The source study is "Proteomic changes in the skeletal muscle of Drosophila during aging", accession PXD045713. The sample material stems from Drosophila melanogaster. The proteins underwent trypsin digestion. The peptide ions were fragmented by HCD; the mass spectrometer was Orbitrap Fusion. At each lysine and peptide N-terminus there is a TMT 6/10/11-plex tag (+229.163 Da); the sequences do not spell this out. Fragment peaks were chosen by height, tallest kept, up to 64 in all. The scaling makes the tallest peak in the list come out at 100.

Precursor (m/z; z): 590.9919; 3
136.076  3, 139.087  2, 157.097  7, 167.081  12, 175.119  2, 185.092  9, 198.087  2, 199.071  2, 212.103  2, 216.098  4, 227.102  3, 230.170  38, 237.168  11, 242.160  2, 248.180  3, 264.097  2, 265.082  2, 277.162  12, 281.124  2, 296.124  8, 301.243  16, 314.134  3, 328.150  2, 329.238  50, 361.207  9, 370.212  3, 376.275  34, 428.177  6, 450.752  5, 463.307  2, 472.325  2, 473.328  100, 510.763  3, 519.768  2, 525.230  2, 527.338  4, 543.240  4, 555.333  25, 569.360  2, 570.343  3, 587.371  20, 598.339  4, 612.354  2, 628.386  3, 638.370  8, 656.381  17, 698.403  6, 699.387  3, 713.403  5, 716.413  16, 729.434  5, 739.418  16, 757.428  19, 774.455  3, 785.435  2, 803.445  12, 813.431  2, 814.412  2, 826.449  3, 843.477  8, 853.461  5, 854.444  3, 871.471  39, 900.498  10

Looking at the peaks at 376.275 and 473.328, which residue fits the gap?
The gap comes to 97.053. The residue that fits is proline (P), residue mass 97.053.

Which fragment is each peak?
y_1 +K: 376.275
y_2 +P: 473.328
y_2^2: 237.168
y_3 +N: 587.371
y_4 +E: 716.413
y_5 +S: 803.445
y_6 +P: 900.498
y_6^2: 450.752
b_1 +V: 329.238
b_3 +PE: 555.333
b_4 +T: 656.381
b_5 +T: 757.428
b_6 +N: 871.471
y_3-H2O: 569.360
y_3-NH3: 570.343
y_4-H2O: 698.403
y_4-NH3: 699.387
y_5-H2O: 785.435
b_4-H2O: 638.370
b_5-H2O: 739.418
b_6-H2O: 853.461
b_6-NH3: 854.444
a_1: 301.243
a_3: 527.338
a_4: 628.386
a_5: 729.434
a_6: 843.477
int PS-CO: 157.097
int PS-H2O: 167.081
int PS: 185.092
int TN-H2O: 198.087
int NP: 212.103
int TN: 216.098
int PE: 227.102
int PSE-H2O: 296.124
int PSE: 314.134
int PET: 328.150
int NPSE: 428.177
int PSENP: 525.230
int PETTN: 543.240
tag ion: 230.170

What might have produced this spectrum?
VPETTNPSENPK
ID confidence: 99%

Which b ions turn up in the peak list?
b1, b3, b4, b5 and b6.

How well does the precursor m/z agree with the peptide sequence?
The m/z calculates to 590.9928, so the error is -1.5 ppm.